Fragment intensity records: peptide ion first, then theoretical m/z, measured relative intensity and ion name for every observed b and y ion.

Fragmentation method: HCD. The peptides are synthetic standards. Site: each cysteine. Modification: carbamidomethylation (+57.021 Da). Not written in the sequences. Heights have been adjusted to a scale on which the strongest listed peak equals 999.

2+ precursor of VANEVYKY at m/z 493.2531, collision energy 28
171.113(729) [b2]
182.081(380) [y1]
285.156(150) [b3]
310.176(490) [y2]
408.200(80) [y6(2+)]
414.198(320) [b4]
443.719(20) [y7(2+)]
473.239(539) [y3]
513.267(110) [b5]
572.308(330) [y4]
701.350(230) [y5]
815.393(999) [y6]
886.430(799) [y7]

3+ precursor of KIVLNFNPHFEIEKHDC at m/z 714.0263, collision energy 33
179.048(825) [y1]
242.186(196) [b2]
294.075(304) [y2]
341.255(174) [b3]
431.134(999) [y3]
454.339(87) [b4]
532.306(65) [b9(2+)]
559.229(304) [y4]
568.382(43) [b5]
607.767(217) [y9(2+)]
656.293(391) [y10(2+)]
670.362(43) [b11(2+)]
688.272(152) [y5]
713.314(109) [y11(2+)]
715.450(65) [b6]
786.849(87) [y12(2+)]
791.425(43) [b13(2+)]
801.356(174) [y6]
829.493(174) [b7]
843.870(196) [y13(2+)]
900.412(304) [y14(2+)]
926.546(43) [b8]
930.399(217) [y7]
949.946(282) [y15(2+)]
1006.488(87) [y16(2+)]
1077.467(326) [y8]
1214.526(130) [y9]
1311.579(326) [y10]
1425.622(65) [y11]
1572.690(22) [y12]
1686.733(22) [y13]

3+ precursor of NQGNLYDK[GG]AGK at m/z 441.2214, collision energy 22
147.113(50) [y1]
204.134(190) [y2]
243.109(230) [b2]
259.158(60) [y4(2+)]
275.171(330) [y3]
300.130(30) [b3]
316.672(140) [y5(2+)]
398.203(240) [y6(2+)]
414.173(220) [b4]
454.745(130) [y7(2+)]
511.767(100) [y8(2+)]
517.309(250) [y4]
524.246(10) [b8(2+)]
527.257(569) [b5]
540.278(430) [y9(2+)]
604.307(240) [y10(2+)]
632.336(999) [y5]
690.321(20) [b6]
795.400(220) [y6]
908.484(30) [y7]

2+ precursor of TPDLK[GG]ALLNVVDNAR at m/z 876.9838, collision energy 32
175.119(60) [y1]
199.108(50) [b2]
246.156(20) [y2]
314.135(300) [b3]
360.199(210) [y3]
427.219(150) [b4]
475.226(160) [y4]
574.294(200) [y5]
663.878(90) [y11(2+)]
669.357(240) [b5]
673.363(130) [y6]
720.420(110) [y12(2+)]
740.394(170) [b6]
777.934(40) [y13(2+)]
787.406(450) [y7]
826.460(190) [y14(2+)]
853.478(160) [b7]
900.490(589) [y8]
966.562(100) [b8]
1013.574(559) [y9]
1080.605(20) [b9]
1084.611(999) [y10]
1179.673(40) [b10]
1278.742(20) [b11]
1326.749(360) [y11]
1393.769(10) [b12]
1439.833(80) [y12]
1554.860(80) [y13]

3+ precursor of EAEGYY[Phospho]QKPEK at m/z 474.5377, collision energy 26
147.113(40) [y1]
201.087(30) [b2]
251.155(10) [y4(2+)]
315.184(20) [y5(2+)]
373.208(150) [y3]
436.699(270) [y6(2+)]
501.303(60) [y4]
518.231(190) [y7(2+)]
546.742(999) [y8(2+)]
611.263(130) [y9(2+)]
629.362(40) [y5]
646.782(40) [y10(2+)]
872.391(80) [y6]

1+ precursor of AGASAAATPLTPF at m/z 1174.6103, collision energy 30
263.139(999) [y2]
287.135(130) [b4]
358.172(320) [b5]
364.187(470) [y3]
429.209(410) [b6]
500.246(290) [b7]
574.324(929) [y5]
601.294(559) [b8]
675.371(160) [y6]
811.431(150) [b10]
912.479(210) [b11]

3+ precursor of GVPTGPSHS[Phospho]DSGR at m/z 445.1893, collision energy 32
157.097(290) [b2]
175.119(310) [y1]
232.140(50) [y2]
319.172(480) [y3]
369.632(220) [y6(2+)]
434.199(160) [y4]
461.674(539) [y8(2+)]
490.185(749) [y9(2+)]
540.709(999) [y10(2+)]
589.235(140) [y11(2+)]
601.198(160) [y5]
825.289(60) [y7]

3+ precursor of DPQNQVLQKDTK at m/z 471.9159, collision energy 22
213.087(107) [b2]
248.160(820) [y2]
341.146(36) [b3]
366.716(71) [y6(2+)]
416.250(36) [y7(2+)]
480.280(71) [y8(2+)]
526.280(143) [b9(2+)]
537.301(500) [y9(2+)]
583.247(71) [b5]
583.794(999) [b10(2+)]
601.330(500) [y10(2+)]
619.341(71) [y5]
649.857(36) [y11(2+)]
682.315(107) [b6]
732.425(71) [y6]

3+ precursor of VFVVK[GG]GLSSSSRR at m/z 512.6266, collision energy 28
247.144(170) [b2]
340.178(10) [y6(2+)]
346.213(40) [b3]
425.230(80) [y8(2+)]
546.299(140) [y9(2+)]
595.834(360) [y10(2+)]
645.368(999) [y11(2+)]
718.902(340) [y12(2+)]

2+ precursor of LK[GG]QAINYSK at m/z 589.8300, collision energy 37
147.113(480) [y1]
234.145(999) [y2]
356.229(230) [b2]
397.208(569) [y3]
484.288(230) [b3]
511.251(959) [y4]
533.288(120) [y8(2+)]
555.325(200) [b4]
624.335(430) [y5]
668.409(110) [b5]
695.372(979) [y6]
782.452(80) [b6]
823.431(979) [y7]
1065.569(220) [y8]

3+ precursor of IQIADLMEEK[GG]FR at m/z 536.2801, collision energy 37
175.119(180) [y1]
242.150(559) [b2]
322.187(260) [y2]
355.234(90) [b3]
426.271(30) [b4]
477.229(50) [y6(2+)]
541.298(190) [b5]
564.325(360) [y3]
654.382(50) [b6]
693.368(609) [y4]
747.375(10) [y11(2+)]
822.410(999) [y5]
953.451(509) [y6]
1066.535(150) [y7]
1181.562(180) [y8]
1252.599(180) [y9]

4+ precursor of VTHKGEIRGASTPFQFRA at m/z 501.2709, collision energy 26
246.156(10) [y2]
261.145(20) [y4(2+)]
338.182(10) [b3]
383.206(230) [y6(2+)]
393.224(240) [y3]
413.219(30) [y11(3+)]
445.577(20) [b13(3+)]
466.277(10) [b4]
521.283(490) [y4]
568.812(70) [b11(2+)]
601.320(60) [y16(3+)]
619.325(999) [y11(2+)]
635.003(40) [y17(3+)]
652.341(10) [b6]
668.352(150) [y5]
741.397(90) [b14(2+)]
765.404(40) [y6]